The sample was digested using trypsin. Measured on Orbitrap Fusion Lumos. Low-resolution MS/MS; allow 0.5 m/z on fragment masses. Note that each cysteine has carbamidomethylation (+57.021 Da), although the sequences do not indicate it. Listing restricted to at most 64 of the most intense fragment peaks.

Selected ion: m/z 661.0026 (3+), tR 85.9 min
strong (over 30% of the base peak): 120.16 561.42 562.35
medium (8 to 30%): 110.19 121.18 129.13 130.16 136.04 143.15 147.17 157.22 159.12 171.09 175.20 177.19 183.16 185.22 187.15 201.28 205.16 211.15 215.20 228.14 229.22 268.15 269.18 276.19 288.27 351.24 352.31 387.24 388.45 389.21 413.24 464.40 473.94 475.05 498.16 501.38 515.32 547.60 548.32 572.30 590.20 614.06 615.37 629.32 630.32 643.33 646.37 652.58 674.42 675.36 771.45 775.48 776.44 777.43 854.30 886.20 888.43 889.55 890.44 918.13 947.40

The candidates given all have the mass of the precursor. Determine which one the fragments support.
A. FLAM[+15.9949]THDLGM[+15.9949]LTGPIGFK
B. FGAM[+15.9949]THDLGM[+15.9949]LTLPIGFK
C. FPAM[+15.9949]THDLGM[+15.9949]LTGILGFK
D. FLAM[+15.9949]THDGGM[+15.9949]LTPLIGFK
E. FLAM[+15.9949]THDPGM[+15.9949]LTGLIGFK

Answer: B, FGAM[+15.9949]THDLGM[+15.9949]LTLPIGFK. b and y ions matched in the spectrum: 6 for A, 15 for B, 6 for C, 11 for D and 6 for E.

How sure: 0.99
Ion assignments: y(1)+ +K (147.17), y(3)+ +GF (351.24), y(4)+ +I (464.40), y(5)+ +P (561.42), y(6)+ +L (674.42), y(7)+ +T (775.48), b(2)+ +FG (205.16), b(3)+ +A (276.19), b(7)+ (776.44), b(9)++ +LG (473.94), y(1)-H2O+ (129.13), b(2)-H2O+ (187.15), b(6)-H2O+ (643.33), a(2)+ (177.19), Imm-H (110.19), Imm-F (120.16), b(7)+ iso1 (777.43)